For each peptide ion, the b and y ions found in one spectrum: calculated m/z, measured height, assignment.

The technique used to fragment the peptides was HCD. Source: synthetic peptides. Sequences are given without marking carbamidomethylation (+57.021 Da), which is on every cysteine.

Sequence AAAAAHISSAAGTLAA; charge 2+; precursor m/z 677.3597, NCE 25
597.317 100 "b14 2+"
632.836 60 "b15 2+"
540.775 55 "b13 2+"
161.092 54 "y2"
1080.543 46 "b13"
1193.627 32 "b14"
143.081 32 "b2"
922.474 22 "b11"
851.437 21 "b10"
574.320 19 "y7"
214.119 18 "b3"
285.156 17 "b4"
979.496 16 "b12"
356.193 11 "b5"
490.251 11 "b12 2+"
780.400 11 "b9"
274.176 11 "y3"
493.252 8 "b6"

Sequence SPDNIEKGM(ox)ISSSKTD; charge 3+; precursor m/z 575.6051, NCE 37
235.092 100 "y2"
185.092 90 "b2"
624.284 68 "y6"
537.251 55 "y5"
300.119 49 "b3"
363.187 38 "y3"
414.162 36 "b4"
737.368 26 "y7"
770.862 25 "y14 2+"
134.045 25 "y1"
450.219 23 "y4"
941.424 23 "y9"
535.263 22 "y10 2+"
599.785 18 "y11 2+"
527.246 16 "b5"
713.348 15 "y13 2+"
656.327 14 "y12 2+"
1069.519 13 "y10"
1198.562 10 "y11"
988.440 9 "b9"
638.298 9 "b12 2+"
841.405 8 "b8"
494.724 6 "b9 2+"

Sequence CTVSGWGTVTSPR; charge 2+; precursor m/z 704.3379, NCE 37
1047.522 100 "y10"
717.389 70 "y7"
960.490 61 "y9"
262.086 48 "b2"
1146.590 44 "y11"
903.468 31 "y8"
175.119 25 "y1"
272.172 17 "y2"
460.251 16 "y4"
359.198 15 "y7 2+"
359.204 15 "y3"
361.154 13 "b3"
660.367 12 "y6"
559.320 11 "y5"
1247.638 6 "y12"

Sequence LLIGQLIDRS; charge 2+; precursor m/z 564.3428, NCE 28
227.175 100 "b2"
788.426 97 "y7"
901.510 87 "y8"
451.259 38 "y8 2+"
603.346 26 "y5"
490.262 26 "y4"
377.178 15 "y3"
731.405 14 "y6"
340.259 10 "b3"
507.801 8 "y9 2+"
525.340 7 "b5"
262.151 6 "y2"
1014.594 6 "y9"
638.424 5 "b6"
511.821 4 "b9 2+"
366.206 4 "y6 2+"
397.281 4 "b4"
106.050 2 "y1"
751.508 1 "b7"
866.535 1 "b8"
394.717 1 "y7 2+"